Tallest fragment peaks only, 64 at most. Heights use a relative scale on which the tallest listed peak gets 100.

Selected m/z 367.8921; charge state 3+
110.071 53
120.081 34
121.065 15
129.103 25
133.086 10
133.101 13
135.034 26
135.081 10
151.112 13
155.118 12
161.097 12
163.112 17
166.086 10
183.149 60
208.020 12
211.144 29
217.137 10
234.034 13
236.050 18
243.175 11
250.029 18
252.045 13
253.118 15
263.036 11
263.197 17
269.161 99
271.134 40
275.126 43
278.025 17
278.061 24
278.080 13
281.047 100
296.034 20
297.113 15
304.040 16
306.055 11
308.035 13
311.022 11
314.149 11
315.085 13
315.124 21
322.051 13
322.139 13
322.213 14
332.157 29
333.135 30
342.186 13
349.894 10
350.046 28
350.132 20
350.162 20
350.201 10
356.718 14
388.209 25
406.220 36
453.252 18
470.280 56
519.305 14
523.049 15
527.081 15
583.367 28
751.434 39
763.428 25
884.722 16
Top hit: KPLMIIHHL
Probability correct: 99%
Alternative assignments: none in contention
Formula: C52H88N14O10S | Calculated mass: 1100.6529 Da | Intensity explained: 26% | Bonds covered: 5 of 8 | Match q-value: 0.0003 | Protein match: Anterior gradient protein 2 homolog (AGR2, O95994) | Protein positions: 70-78 | Taxon: Homo sapiens
Ion assignments:
110.071 53 imm. H
120.081 34 unknown
121.065 15 unknown
129.103 25 unknown
133.086 10 unknown
133.101 13 unknown
135.034 26 unknown
135.081 10 unknown
151.112 13 unknown
155.118 12 unknown
161.097 12 unknown
163.112 17 unknown
166.086 10 unknown
183.149 60 unknown
208.020 12 unknown
211.144 29 unknown
217.137 10 unknown
234.034 13 unknown
236.050 18 unknown
243.175 11 unknown
250.029 18 unknown
252.045 13 unknown
253.118 15 unknown
263.036 11 unknown
263.197 17 unknown
269.161 99 y(2)
271.134 40 unknown
275.126 43 unknown
278.025 17 unknown
278.061 24 unknown
278.080 13 unknown
281.047 100 unknown
296.034 20 unknown
297.113 15 unknown
304.040 16 unknown
306.055 11 unknown
308.035 13 unknown
311.022 11 unknown
314.149 11 unknown
315.085 13 unknown
315.124 21 unknown
322.051 13 unknown
322.139 13 unknown
322.213 14 b(3)-NH3
332.157 29 unknown
333.135 30 unknown
342.186 13 internal PLM
349.894 10 unknown
350.046 28 unknown
350.132 20 unknown
350.162 20 unknown
350.201 10 unknown
356.718 14 unknown
388.209 25 y(3)-H2O
406.220 36 y(3)
453.252 18 b(4)-NH3
470.280 56 b(4)
519.305 14 y(4)
523.049 15 unknown
527.081 15 unknown
583.367 28 b(5)
751.434 39 unknown
763.428 25 y(6)
884.722 16 unknown

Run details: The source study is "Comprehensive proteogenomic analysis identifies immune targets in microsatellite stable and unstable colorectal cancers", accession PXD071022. Species of origin: Homo sapiens. Sample details: material: primary tumor tissue (colon); clinical group: mucinous adenocarcinoma; extract: HLA class I peptides (W6/32 immunoprecipitation). The experiment did not involve protease digestion of the sample. The instrument was Orbitrap Ascend.